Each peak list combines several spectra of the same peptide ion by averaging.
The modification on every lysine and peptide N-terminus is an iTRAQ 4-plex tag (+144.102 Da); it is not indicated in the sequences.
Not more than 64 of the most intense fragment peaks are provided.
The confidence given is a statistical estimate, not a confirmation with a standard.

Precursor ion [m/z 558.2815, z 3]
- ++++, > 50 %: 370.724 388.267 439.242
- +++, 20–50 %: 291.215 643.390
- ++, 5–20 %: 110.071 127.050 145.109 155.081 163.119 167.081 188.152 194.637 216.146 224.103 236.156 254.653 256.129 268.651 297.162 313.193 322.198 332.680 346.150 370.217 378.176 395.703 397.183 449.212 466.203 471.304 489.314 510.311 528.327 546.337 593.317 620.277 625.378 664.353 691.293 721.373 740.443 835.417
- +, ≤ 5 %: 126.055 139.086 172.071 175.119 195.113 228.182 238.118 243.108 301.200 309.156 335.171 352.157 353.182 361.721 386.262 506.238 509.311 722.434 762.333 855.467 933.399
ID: APGS(ph)PGAGNPPGTPK
Confidence in the match: 99%
Lower-ranked matches: none close
Mods: phosphorylation on S4; Elemental formula: C64[13C]6H114N19[15N]2O24P; Calculated mass: 1671.8225 Da; Intensity explained: 75%; Cleavages seen: 10 of 14
What each peak is:
388.27,y2
439.24,b4-H3PO4
370.72,y6++
643.39,y5
291.22,y1
322.20,y5++
835.42,b9-H3PO4
740.44,y6
593.32,b6-H3PO4
145.11,whole tag
216.15,b1
546.34,y4
691.29,b6
625.38,y5-H2O
155.08,internal PG
528.33,y4-H2O
236.16,y3-H2O++
664.35,b7-H3PO4
397.18,internal PGAGN
256.13,internal PGT
188.15,a1
471.30,y3-H2O
370.22,b3
721.37,b8-H3PO4
194.64,y2++
489.31,y3
353.18,internal PPGT
722.43,y6-H2O
361.72,y6-H2O++
172.07,internal GN
933.40,b9
762.33,b7
195.11,internal PP
309.16,internal NPP
238.12,internal PGT-H2O
243.11,internal AGN

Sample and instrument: The specimen is from Mus musculus. Fragmentation was carried out by HCD.